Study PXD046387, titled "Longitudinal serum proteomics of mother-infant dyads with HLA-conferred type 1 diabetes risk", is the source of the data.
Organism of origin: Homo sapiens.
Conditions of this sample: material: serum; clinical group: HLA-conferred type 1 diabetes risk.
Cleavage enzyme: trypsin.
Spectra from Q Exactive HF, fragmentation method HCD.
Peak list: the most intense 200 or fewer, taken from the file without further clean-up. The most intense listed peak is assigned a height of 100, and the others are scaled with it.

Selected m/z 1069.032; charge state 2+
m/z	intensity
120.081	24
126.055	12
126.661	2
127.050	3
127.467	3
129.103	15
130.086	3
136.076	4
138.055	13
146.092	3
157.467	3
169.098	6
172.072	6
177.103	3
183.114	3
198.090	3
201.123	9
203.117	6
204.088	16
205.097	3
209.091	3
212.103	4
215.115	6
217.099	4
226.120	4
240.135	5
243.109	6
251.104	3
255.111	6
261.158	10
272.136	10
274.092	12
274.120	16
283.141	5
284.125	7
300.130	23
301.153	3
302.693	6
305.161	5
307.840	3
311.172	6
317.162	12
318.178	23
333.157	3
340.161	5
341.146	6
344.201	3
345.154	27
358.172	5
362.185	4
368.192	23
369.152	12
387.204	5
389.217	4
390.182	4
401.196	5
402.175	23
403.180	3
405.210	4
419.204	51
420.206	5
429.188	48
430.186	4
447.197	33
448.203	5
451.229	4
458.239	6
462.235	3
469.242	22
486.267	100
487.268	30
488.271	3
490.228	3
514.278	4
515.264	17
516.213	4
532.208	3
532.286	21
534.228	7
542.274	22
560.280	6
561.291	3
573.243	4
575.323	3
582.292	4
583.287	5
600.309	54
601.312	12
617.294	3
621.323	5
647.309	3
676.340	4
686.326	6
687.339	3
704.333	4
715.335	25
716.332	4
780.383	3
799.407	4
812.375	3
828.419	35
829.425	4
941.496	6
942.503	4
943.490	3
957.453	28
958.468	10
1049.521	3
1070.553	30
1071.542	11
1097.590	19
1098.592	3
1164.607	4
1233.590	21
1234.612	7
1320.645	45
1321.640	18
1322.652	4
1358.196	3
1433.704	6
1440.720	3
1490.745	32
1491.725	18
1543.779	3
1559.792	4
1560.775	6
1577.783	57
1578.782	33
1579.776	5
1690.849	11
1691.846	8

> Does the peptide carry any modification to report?
No, none to report.

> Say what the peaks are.
261.158  y2
318.178  y3
389.217  y4
486.267  y5
600.309  y6
715.335  y7
828.419  y8
957.453  y9
1233.590  y11
1320.645  y12
1433.704  y13
1490.745  y14
1577.783  y15
1690.849  y16
172.072  b3
243.109  b4
300.130  b5
447.197  b6
560.280  b7
647.309  b8
704.333  b9
129.103  y1-H2O
130.086  y1-NH3
301.153  y3-NH3
469.242  y5-NH3
583.287  y6-NH3
1559.792  y15-H2O
1560.775  y15-NH3
780.383  y15-H2O 2+
429.188  b6-H2O
542.274  b7-H2O
686.326  b9-H2O
799.407  b10-H2O
1049.521  b12-H2O
215.115  a4
272.136  a5
419.204  a6
532.286  a7
676.340  a9
169.098  internal PA
177.103  internal GF-CO
183.114  internal IS-H2O
201.123  internal IS
205.097  internal GF
212.103  internal NP
226.120  internal PAG
251.104  internal SY
283.141  internal NPA
333.157  internal GAGF
340.161  internal NPAG
405.210  internal GFIS
120.081  imm. F
136.076  imm. Y
420.206  a6 isotope
448.203  b6 isotope
487.268  y5 isotope
488.271  y5 2nd isotope
601.312  y6 isotope
716.332  y7 isotope
829.425  y8 isotope
1321.640  y12 isotope
1322.652  y12 2nd isotope
1578.782  y15 isotope
1579.776  y15 2nd isotope
1691.846  y16 isotope

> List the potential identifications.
{"GGGAGFISGLSYLELDNPAGNK": "99%"}